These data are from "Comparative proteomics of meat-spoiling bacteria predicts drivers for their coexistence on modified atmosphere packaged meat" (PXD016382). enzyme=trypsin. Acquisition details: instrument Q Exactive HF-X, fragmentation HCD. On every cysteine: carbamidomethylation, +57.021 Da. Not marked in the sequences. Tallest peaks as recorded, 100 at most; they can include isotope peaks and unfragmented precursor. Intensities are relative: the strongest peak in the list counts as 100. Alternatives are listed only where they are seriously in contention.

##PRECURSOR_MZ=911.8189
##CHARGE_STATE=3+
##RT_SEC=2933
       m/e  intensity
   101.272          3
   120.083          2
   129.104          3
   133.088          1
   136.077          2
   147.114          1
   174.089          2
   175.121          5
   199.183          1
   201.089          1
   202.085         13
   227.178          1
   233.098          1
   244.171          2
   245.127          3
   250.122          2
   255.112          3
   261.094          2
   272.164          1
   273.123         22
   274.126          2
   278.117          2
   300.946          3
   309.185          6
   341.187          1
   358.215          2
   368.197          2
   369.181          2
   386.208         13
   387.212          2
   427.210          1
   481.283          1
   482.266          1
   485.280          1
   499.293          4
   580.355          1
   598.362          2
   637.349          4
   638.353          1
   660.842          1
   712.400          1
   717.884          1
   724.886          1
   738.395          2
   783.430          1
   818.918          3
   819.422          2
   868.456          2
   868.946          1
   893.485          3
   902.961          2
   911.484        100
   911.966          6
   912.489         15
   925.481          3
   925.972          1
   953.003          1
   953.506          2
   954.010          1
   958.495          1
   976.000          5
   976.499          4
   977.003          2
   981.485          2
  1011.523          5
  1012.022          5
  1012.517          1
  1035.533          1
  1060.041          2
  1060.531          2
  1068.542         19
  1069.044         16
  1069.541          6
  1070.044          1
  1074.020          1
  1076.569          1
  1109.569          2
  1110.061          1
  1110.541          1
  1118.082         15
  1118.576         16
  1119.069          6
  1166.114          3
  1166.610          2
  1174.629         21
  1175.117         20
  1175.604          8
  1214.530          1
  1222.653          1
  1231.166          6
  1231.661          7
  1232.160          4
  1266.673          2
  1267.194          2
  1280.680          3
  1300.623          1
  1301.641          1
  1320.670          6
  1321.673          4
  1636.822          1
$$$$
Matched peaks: 273.123 is b3, 1174.629 is y21 2+, 1068.542 is y19 2+, 1118.576 is y20 2+ iso1, 1069.044 is y19 2+ iso1, 1118.082 is y20 2+, 202.085 is b2, 386.208 is b4, 1231.661 is y22 2+ iso1, 1320.670 is y11, 1231.166 is y22 2+, 1119.069 is y20 2+ iso2, 1069.541 is y19 2+ iso2, 976.000 is y17 2+, 1011.523 is y18 2+, 175.121 is y1, 1012.022 is y18 2+ iso1, 499.293 is b5, 637.349 is y5, 1321.673 is y11 iso1, 976.499 is y17 2+ iso1, 1232.160 is y22 2+ iso2, 818.918 is y14 2+, 255.112 is b3-H2O, 1166.114 is y21-NH3 2+, 245.127 is a3, 925.481 is y16 2+, 819.422 is y14 2+ iso1, 1166.610 is y21-NH3 2+ iso1, 1060.041 is y19-NH3 2+, 738.395 is y6, 274.126 is b3 iso1, 358.215 is a4, 369.181 is b4-NH3, 174.089 is a2, 1109.569 is y20-NH3 2+, 1266.673 is y23 2+, 868.456 is y15 2+, 368.197 is b4-H2O, 387.212 is b4 iso1, 981.485 is y8, 598.362 is b6, 977.003 is y17 2+ iso2, 481.283 is b5-H2O, 1110.061 is y20-NH3 2+ iso1, 482.266 is b5-NH3, 1070.044 is y19 2+ iso3, 638.353 is y5 iso1, 1636.822 is y14, 272.164 is SAI internal, 724.886 is y12 2+, 660.842 is y11 2+, 427.210 is y3, 1012.517 is y18 2+ iso2, 1222.653 is b23 2+, 712.400 is b7, 199.183 is IL-CO internal, 227.178 is IL internal, 1110.541 is y9, 580.355 is b6-H2O
Possible peptides:
  NSAILVNATNVGMKPLENETPIHDR - firm, 99%
PTMs: none | Calculated monoisotopic mass: 2732.3916 Da | Error: +15.8 ppm | Explained intensity: 56% | Bonds covered: 19 of 24 | Protein: Shikimate dehydrogenase (NADP(+)) (aroE, A0AAW8R6M0) | Protein's organism: Carnobacterium divergens | Neutral mass: 2732.435 Da | Stretches of unproven order: N1-S2, G12-M13, P15-L16, N18-E19, P21-I22